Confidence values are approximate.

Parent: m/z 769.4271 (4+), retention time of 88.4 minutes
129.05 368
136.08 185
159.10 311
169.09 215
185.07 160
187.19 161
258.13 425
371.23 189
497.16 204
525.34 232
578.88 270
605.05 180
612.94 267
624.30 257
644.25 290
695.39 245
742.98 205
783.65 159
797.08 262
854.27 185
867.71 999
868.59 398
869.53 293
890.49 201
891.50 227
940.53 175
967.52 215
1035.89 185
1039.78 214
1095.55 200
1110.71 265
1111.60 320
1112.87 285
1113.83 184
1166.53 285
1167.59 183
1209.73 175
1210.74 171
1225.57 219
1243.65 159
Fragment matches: 644.25 y6; 940.53 y9 +APK; 1039.78 y10 +V; 1110.71 y11 +A; 1209.73 y12 +V; 783.65 y15^2 +LGW; 867.71 y17^2 +PA; 129.05 y1-H2O; 695.39 b6-NH3; 1225.57 b11-NH3 or y24^2; 159.10 imm W
Ranked matches:
#1 LFNHLSSLNESVPALGWVAVAPKPGPFVK | very likely
Elemental formula: C146H224N36O37 | Mass error: +1.3 ppm | Matched intensity: 34% | Bond coverage: 7 of 28 | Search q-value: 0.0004 | Precursor neutral mass: 3073.679 Da | Stretches of unproven order: L1-V12, P13-A14, L15-W17, A21-K23, P24-K29

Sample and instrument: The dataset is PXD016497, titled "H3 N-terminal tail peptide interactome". Sample origin: Xenopus laevis. Sample details: material: egg extract; extract: biotinylated H3.3 N-terminal tail peptide pull-down, streptavidin beads. Proteins were digested with trypsin. Tandem mass spectra were obtained on Orbitrap Fusion by means of HCD fragmentation. Fragment tolerance: 0.5 m/z.